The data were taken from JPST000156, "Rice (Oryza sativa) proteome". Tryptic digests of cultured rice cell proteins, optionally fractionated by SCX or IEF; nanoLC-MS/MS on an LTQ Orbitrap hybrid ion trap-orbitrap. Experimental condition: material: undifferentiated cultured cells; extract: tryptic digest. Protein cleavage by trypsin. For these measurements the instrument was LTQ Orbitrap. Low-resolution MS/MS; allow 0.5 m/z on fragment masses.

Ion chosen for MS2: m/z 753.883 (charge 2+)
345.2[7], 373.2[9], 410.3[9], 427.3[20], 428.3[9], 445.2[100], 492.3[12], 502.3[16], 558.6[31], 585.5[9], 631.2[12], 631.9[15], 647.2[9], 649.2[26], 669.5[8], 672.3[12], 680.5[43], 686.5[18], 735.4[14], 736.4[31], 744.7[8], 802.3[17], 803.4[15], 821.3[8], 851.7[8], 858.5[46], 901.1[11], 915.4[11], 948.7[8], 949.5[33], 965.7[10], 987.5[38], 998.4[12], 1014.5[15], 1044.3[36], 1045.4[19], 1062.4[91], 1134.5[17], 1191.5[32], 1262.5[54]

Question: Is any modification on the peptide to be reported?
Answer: No, nothing to report.

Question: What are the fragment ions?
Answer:
y4 445.2
y5 558.6
y6 686.5
y8 858.5
y9 987.5
y10 1134.5
y11 1191.5
y12 1262.5
y12²⁺ 631.9
y13²⁺ 680.5
b4 373.2
b6 649.2
b8 821.3
b9 949.5
b10 1062.4
y4-H2O 427.3
y6-NH3 669.5
b5-H2O 502.3
b6-H2O 631.2
a4 345.2
a5 492.3

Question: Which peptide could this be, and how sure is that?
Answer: FPAGFETAQLPSNK (prob. 99%)

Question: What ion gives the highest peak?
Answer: m/z 445.2 is due to y4, that is, the last 4 residues (PSNK), charge 1+.

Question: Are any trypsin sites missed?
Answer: Zero missed sites.

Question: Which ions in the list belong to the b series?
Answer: b4, b6, b8, b9 and b10.

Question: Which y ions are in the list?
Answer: y4, y5, y6, y8, y9, y10, y11, y12 and y13.